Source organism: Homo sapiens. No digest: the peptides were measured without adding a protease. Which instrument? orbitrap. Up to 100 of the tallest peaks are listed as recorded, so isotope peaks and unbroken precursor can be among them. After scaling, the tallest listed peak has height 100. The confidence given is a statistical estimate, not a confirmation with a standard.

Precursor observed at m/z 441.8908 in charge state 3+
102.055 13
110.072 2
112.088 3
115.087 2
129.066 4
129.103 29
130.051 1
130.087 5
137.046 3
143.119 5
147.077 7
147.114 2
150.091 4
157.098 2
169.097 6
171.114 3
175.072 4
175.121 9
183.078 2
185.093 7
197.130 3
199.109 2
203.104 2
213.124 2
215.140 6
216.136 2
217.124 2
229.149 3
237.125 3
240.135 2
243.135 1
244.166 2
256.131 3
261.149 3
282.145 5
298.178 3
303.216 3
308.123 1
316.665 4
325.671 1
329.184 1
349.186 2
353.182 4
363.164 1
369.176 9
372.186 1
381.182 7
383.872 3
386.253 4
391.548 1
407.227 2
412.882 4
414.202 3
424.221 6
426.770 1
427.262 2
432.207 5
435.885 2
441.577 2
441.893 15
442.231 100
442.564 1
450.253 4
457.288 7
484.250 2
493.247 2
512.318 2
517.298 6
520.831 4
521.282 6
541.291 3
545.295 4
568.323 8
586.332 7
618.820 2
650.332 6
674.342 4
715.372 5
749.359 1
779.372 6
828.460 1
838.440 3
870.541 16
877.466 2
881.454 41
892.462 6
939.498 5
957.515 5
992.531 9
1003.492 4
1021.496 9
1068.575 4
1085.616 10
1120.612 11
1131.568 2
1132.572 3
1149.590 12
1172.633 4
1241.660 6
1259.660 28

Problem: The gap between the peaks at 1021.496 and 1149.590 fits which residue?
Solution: A gap of 128.094 fits lysine (K), residue mass 128.095.

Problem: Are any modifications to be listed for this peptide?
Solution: Yes, this peptide carries oxidation on M9.

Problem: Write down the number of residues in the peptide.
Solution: 11 residues.

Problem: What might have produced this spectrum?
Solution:
1. SSKEIEEAM[Oxidation]KR 0.99

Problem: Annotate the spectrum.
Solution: 102.055 (E immonium); 112.088 (R-NH3 immonium); 147.077 (a2); 175.072 (b2); 175.121 (y1); 229.149 (y4-CH4SO(2+)); 261.149 (y4(2+)); 303.216 (y2); 316.665 (y5-H2O(2+)); 325.671 (y5(2+)); 381.182 (y6-H2O(2+)); 383.872 (y9(3+)); 386.253 (y3-CH4SO); 412.882 (y10(3+)); 414.202 (b4-H2O); 432.207 (b4); 435.885 (precursor-H2O(3+)); 441.893 (precursor(3+)); 450.253 (y3); 457.288 (y4-CH4SO); 517.298 (a5); 521.282 (y4); 545.295 (b5); 586.332 (y5-CH4SO); 618.820 (y10(2+)); 650.332 (y5); 674.342 (b6); 779.372 (y6); 828.460 (y7-CH4SO); 892.462 (y7); 1003.492 (y8-H2O); 1021.496 (y8); 1131.568 (y9-H2O); 1132.572 (y9-NH3); 1149.590 (y9); 1172.633 (y10-CH4SO)